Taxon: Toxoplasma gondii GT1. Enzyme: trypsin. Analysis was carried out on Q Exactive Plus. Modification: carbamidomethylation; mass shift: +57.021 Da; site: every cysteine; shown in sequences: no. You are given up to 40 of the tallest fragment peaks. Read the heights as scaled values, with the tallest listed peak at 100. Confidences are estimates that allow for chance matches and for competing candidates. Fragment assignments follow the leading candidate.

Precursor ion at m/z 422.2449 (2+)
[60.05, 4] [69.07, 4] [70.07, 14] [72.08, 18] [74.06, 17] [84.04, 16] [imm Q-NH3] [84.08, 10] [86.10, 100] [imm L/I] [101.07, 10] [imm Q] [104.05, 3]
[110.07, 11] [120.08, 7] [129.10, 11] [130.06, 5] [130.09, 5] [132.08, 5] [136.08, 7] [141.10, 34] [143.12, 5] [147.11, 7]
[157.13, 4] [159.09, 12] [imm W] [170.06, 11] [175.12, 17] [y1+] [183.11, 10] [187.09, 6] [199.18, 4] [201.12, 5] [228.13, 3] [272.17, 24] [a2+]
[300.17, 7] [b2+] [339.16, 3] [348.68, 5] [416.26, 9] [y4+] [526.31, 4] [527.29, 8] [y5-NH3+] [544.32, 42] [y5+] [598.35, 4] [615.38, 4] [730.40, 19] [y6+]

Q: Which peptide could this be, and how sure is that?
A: LWQAIGR
Est. probability: 95%

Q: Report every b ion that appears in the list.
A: b2.

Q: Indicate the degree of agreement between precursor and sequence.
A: The theoretical m/z is 422.2454, which gives an error of -1.2 ppm.

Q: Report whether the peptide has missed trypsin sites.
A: The peptide contains none.